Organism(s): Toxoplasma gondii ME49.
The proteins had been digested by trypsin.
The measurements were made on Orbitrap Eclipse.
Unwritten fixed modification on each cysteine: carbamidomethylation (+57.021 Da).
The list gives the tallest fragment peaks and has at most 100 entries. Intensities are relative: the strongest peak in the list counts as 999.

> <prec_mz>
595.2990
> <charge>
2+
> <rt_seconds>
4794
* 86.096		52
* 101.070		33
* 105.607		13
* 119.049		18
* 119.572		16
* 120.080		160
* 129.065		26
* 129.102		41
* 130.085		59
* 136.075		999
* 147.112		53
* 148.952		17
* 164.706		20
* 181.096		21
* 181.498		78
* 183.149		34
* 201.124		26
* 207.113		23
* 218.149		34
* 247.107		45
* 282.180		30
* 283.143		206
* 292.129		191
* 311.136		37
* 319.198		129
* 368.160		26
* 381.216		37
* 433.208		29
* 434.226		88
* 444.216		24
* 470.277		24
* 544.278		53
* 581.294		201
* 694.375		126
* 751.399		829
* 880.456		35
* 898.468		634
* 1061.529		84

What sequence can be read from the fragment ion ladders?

Precursor m/z 595.2990, charge 2+, neutral mass 1188.583 Da.

y ions: C-terminus first, starting mass water plus a proton (19.018):
y1 147.112: +128.094 = K
y2 218.149: +71.037 = A
y3 319.198: +101.049 = T
y4 434.226: +115.028 = D
y5 581.294: +147.068 = F
y6 694.375: +113.081 = L/I
y7 751.399: +57.024 = G
y8 898.468: +147.069 = F
y9 1061.529: +163.061 = Y
Step from the last y ion to MH+: 128.06 = tentatively Q, or A + G, order unknown

b ions, from the N-terminus, starting at a proton (1.007):
b? 129.065: +128.058 = tentatively Q, or A + G, order unknown
b? 292.129: +163.064 = Y

Sequence with mass gaps: <gap 128.058>YFGLFDTAK. L is written for L/I.

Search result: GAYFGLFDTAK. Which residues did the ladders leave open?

- GA: calculated 128.059, observed 128.058
Whole peptide: calculated 1188.582 Da, measured 1188.583.

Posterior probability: 0.99
Fragment ions: 86.096 = L/I immonium, 101.070 = a2, 120.080 = F immonium, 129.065 = b2, 129.102 = y1-H2O, 130.085 = y1-NH3, 136.075 = Y immonium, 147.112 = y1, 201.124 = y2-NH3, 218.149 = y2, 283.143 = int YF-CO, 292.129 = b3, 311.136 = int YF, 319.198 = y3, 368.160 = int YFG, 433.208 = int GLFD, 434.226 = y4, 581.294 = y5, 694.375 = y6, 751.399 = y7, 880.456 = y8-H2O, 898.468 = y8, 1061.529 = y9